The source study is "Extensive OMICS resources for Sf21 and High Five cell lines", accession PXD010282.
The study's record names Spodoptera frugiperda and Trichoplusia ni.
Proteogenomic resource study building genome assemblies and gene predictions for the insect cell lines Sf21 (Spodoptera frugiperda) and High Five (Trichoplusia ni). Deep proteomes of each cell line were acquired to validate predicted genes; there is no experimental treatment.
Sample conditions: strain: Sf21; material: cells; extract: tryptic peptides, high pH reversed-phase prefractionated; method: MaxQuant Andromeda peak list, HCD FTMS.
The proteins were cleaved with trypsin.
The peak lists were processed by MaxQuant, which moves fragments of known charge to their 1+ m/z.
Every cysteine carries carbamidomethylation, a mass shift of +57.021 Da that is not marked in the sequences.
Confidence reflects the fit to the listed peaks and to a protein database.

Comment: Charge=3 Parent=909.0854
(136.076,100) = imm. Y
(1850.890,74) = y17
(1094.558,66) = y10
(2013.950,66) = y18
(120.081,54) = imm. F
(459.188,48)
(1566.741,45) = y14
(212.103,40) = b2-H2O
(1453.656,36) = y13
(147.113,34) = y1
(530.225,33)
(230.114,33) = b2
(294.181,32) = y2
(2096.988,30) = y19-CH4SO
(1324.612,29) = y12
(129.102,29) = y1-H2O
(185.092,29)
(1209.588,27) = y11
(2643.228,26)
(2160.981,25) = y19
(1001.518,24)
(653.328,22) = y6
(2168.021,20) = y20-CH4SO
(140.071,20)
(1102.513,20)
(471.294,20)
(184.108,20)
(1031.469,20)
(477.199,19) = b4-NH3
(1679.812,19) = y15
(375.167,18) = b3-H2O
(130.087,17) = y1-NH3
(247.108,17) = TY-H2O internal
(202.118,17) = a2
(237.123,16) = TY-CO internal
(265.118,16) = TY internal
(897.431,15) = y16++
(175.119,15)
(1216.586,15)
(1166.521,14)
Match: QTYTAM(+15.99)YGNLLEDDLRGDTSGNFK
Reliability: 99%
Molecular formula: C116H177N31O43S
Calculated monoisotopic mass: 2724.2337 Da
Share of listed intensity explained: 75%
Backbone bonds with an ion: 14 of 23
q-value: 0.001
Stretches of unproven order: Q1-T2, Y3-A5, L15-D18, T19-N22